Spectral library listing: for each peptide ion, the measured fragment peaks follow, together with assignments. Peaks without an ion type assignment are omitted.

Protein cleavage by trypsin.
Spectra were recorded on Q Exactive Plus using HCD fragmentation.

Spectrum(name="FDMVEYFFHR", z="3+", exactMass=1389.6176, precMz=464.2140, peakList={102.055: (26, "imm E"), 104.053: (83, "imm M"), 110.071: (74, "imm H"), 112.087: (14, "imm R-NH3"), 120.081: (1000, "imm F"), 136.076: (149, "imm Y"), 175.119: (180, "y1"), 201.123: (40, "VE-CO internal"), 203.121: (151, "MV-CO internal"), 219.080: (116, "DM-CO internal"), 229.118: (54, "VE internal"), 231.117: (39, "MV internal"), 235.107: (90, "a2"), 247.074: (84, "DM internal"), 263.102: (62, "b2"), 265.117: (26, "EY-CO internal"), 285.135: (18, "FH internal"), 293.111: (12, "EY internal"), 295.152: (40, "y2-NH3"), 312.176: (50, "y2"), 346.142: (15, "DMV internal"), 360.160: (20, "MVE internal"), 385.197: (14, "y5²⁺"), 440.708: (15, "y6-H2O²⁺"), 459.246: (99, "y3"), 606.313: (105, "y4"), 769.378: (115, "y5"), 880.409: (16, "y6-H2O"), 898.421: (122, "y6"), 997.481: (39, "y7")})
Chance of being right: 0.99